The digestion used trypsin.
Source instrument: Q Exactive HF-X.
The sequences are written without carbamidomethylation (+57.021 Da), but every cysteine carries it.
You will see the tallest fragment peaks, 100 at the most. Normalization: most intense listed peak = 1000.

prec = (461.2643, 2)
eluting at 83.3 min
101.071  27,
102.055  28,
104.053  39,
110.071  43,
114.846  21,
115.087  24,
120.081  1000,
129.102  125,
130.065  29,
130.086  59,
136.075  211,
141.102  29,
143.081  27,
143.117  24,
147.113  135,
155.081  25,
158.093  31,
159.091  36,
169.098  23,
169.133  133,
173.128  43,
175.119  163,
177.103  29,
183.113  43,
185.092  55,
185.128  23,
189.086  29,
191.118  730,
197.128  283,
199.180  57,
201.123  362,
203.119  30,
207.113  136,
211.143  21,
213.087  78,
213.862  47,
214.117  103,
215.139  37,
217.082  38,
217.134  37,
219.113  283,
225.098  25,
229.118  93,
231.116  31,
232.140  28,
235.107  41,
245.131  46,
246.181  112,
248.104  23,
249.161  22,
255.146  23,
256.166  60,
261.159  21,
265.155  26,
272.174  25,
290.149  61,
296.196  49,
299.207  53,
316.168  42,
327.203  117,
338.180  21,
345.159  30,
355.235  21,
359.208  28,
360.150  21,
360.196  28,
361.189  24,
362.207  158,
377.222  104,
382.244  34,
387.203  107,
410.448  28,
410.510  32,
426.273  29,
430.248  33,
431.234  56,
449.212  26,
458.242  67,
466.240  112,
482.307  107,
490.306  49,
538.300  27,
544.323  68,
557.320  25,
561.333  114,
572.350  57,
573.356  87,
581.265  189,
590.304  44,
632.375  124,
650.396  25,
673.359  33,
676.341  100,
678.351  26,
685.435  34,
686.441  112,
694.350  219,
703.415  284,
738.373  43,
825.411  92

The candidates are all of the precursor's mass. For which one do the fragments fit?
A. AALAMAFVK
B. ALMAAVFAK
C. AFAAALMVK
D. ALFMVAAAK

Pick C, AFAAALMVK.

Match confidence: 99%
Ion assignments:
| m/z | ion |
|---|---|
| 147.113 | y1+ |
| 246.181 | y2+ |
| 377.222 | y3+ |
| 490.306 | y4+ |
| 632.375 | y6+ |
| 703.415 | y7+ |
| 219.113 | b2+ |
| 290.149 | b3+ |
| 361.189 | b4+ |
| 676.341 | b7+ |
| 129.102 | y1-H2O+ |
| 130.086 | y1-NH3+ |
| 359.208 | y3-H2O+ |
| 360.196 | y3-NH3+ |
| 191.118 | a2+ |
| 214.117 | int. AAA |
| 256.166 | int. AAL |
| 316.168 | int. ALM |
| 327.203 | int. AAAL |
| 387.203 | int. AALM |
| 104.053 | Imm-M |
| 120.081 | Imm-F |